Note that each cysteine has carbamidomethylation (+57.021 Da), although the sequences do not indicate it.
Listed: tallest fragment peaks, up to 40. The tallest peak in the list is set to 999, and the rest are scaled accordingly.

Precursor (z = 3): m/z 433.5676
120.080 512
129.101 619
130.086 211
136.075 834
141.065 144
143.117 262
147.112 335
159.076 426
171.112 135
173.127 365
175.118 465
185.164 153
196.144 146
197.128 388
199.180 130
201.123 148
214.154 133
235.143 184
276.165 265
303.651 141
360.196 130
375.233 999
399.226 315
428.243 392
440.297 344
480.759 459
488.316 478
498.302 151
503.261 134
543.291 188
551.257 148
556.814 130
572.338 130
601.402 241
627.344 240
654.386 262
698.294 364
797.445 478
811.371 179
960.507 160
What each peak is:
175.118  y1
276.165  y2
375.233  y3
488.316  y4
601.402  y5
556.814  y9(2+)
551.257  b5
698.294  b6
811.371  b7
503.261  b9-H2O(2+)
159.076  a2
Top hit: DANHLM(+15.99)ILVTR (confident)
Modified residues: oxidation on M6; Chemical formula: C55H95N17O17S; Theoretical neutral mass: 1297.6813 Da; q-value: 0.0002; From protein: CCR4-NOT transcription complex subunit let-711 (let-711, Q20937); Position in protein: 1877-1887; Organism: Caenorhabditis elegans; Neutral mass: 1297.681 Da

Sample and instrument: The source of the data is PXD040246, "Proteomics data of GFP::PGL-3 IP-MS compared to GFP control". Sample species: Caenorhabditis elegans. Sample conditions: material: embryos; treatment: heat stress (26 °C); extract: GFP-Trap immunoprecipitation. For digestion, trypsin was used. Spectra were acquired by HCD fragmentation; the instrument was Orbitrap Exploris 480.